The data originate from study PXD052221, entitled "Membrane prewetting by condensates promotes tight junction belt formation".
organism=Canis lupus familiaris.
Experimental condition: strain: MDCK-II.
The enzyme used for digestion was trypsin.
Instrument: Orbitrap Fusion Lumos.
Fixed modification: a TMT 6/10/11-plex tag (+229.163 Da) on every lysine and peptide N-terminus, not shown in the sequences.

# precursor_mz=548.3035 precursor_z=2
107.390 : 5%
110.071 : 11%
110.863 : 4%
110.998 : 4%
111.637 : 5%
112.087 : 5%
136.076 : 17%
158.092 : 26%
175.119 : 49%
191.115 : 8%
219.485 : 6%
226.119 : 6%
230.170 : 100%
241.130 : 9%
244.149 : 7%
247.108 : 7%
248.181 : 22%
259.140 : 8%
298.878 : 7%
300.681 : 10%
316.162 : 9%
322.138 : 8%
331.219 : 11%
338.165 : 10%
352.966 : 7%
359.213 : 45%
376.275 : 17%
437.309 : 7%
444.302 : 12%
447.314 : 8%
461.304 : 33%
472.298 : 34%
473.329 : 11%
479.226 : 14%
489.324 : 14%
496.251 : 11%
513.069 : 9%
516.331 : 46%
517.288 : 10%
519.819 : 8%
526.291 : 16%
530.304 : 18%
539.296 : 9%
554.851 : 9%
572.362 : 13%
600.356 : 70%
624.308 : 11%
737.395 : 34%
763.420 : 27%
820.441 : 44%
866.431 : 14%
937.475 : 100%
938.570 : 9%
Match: EIQYGTR
Reliability: very strong, 99%
Calculated monoisotopic mass: 1094.5923 Da; Mass error: +0.1 ppm; Share of listed intensity explained: 55%; Bonds covered: 6 of 6; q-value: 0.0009; Source protein: Branched-chain-amino-acid aminotransferase (BCAT2, A0A8C0RJF8); Protein's organism: Canis lupus; Residues the ladder does not order: none
Peak labels:
* 112.087 = Imm-R-NH3
* 136.076 = Imm-Y
* 158.092 = y1-NH3
* 175.119 = y1
* 230.170 = cleaved tag
* 259.140 = y2-NH3
* 316.162 = y3-NH3
* 322.138 = int. YGT
* 331.219 = a1
* 359.213 = b1
* 444.302 = a2
* 472.298 = b2
* 479.226 = y4-NH3
* 496.251 = y4
* 539.296 = prec-H2O^2
* 572.362 = a3
* 600.356 = b3
* 624.308 = y5
* 737.395 = y6
* 763.420 = b4
* 820.441 = b5